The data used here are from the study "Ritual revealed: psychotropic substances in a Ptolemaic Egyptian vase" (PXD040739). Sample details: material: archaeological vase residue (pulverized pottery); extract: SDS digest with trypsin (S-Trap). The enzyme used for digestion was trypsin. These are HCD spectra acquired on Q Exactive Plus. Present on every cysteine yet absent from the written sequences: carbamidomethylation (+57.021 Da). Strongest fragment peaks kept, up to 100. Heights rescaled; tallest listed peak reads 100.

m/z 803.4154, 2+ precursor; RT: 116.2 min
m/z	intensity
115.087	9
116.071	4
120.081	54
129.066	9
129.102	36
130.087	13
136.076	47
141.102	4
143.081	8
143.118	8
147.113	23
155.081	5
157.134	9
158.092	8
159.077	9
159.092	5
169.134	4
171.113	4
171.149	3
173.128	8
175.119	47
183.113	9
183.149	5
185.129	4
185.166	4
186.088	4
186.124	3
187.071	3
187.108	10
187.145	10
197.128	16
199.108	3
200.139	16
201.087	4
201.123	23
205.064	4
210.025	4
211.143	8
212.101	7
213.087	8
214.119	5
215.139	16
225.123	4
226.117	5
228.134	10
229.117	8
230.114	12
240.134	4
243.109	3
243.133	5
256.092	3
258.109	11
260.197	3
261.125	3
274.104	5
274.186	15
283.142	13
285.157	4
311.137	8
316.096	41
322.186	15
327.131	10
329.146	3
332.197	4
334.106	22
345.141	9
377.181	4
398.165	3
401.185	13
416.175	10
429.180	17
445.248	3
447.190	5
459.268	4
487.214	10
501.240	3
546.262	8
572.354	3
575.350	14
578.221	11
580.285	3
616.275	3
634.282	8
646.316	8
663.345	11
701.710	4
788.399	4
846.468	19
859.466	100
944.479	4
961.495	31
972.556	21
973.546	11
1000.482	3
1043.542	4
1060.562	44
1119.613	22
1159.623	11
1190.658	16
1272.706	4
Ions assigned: 175.119: y1 +R, 575.350: y5, 846.468: y8 +GVD, 961.495: y9 +N(deam), 1060.562: y10 +V, 1159.623: y11 +V, 1272.706: y12 +L, 187.071: b2 +EG, 334.106: b3 +M(ox), 447.190: b4 +L, 546.262: b5 +V, 158.092: y1-NH3, 1043.542: y10-NH3, 316.096: b3-H2O, 429.180: b4-H2O, 159.077: a2
Top hit: EGM(ox)LVVN(deam)GVDLLSSR, probability 99%
Share of listed intensity explained: 25%
Bond coverage: 8 of 14
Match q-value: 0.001
Measured neutral mass: 1604.816 Da
Order not shown by the fragments: E1-G2, G8-D10, L11-S14